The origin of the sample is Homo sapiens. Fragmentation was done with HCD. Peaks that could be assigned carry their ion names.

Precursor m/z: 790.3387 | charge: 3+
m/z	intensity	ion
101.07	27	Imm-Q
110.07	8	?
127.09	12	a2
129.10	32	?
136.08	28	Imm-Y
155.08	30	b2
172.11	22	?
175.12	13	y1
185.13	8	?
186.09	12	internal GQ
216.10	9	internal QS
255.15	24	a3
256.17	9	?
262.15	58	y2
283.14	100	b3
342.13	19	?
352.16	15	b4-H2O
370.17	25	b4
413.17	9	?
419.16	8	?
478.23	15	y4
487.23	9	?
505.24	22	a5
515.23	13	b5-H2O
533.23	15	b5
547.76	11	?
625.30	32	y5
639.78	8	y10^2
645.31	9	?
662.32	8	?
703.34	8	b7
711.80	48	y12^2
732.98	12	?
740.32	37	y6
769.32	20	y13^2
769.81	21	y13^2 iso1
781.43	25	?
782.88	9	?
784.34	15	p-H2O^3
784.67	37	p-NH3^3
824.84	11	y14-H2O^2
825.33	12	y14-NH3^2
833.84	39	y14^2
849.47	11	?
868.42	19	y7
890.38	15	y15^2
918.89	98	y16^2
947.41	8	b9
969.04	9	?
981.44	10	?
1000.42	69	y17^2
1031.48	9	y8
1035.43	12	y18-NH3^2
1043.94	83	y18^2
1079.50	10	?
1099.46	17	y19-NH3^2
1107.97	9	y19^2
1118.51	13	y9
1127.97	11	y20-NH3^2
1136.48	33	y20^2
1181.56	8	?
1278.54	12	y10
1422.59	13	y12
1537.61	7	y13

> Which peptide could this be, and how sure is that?
PGQSYGLEDGSC(+57.02)SYKDFSESR
Chance of being right: 0.99

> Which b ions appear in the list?
b2, b3, b4, b5, b7 and b9.

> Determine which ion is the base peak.
Ion b3 is the peak at m/z 283.14: the first 3 residues (PGQ), charge 1+.

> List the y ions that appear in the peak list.
y1, y2, y4, y5, y6, y7, y8, y9, y10, y12, y13, y14, y15, y16, y17, y18, y19 and y20.

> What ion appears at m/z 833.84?
At m/z 833.84: y14^2, corresponding to the last 14 residues (EDGSCSYKDFSESR), charge 2+.